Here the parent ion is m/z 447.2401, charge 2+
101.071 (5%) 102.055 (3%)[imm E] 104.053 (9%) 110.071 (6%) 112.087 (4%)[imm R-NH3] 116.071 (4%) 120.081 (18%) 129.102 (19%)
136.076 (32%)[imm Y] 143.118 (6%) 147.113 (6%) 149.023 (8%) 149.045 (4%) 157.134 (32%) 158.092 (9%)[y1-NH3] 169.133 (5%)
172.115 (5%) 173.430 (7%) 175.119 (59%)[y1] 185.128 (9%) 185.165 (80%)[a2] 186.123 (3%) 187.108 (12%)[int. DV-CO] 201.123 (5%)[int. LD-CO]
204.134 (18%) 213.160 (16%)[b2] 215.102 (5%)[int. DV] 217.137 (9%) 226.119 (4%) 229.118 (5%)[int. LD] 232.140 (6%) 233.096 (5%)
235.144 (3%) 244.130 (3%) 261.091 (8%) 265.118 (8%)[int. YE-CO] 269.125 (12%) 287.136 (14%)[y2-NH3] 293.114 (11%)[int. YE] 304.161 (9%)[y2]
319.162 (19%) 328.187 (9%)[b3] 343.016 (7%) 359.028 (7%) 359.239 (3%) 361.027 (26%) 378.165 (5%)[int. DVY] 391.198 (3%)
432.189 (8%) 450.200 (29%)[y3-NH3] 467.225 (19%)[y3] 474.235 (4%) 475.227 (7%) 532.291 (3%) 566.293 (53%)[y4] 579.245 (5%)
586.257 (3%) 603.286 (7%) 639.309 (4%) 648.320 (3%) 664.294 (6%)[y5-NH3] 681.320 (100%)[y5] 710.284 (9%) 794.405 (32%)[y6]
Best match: VLDVYER (prob. 99%)
Modified residues: none
Calculated mass: 892.4654 Da
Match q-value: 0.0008
Protein's organism: Beta vulgaris
Precursor neutral mass: 892.466 Da
Order not fixed by the main ion series: none

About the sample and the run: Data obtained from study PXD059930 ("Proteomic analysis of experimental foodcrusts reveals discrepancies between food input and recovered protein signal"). Enzyme: trypsin. Mass spectrometer Orbitrap Fusion, fragmentation HCD.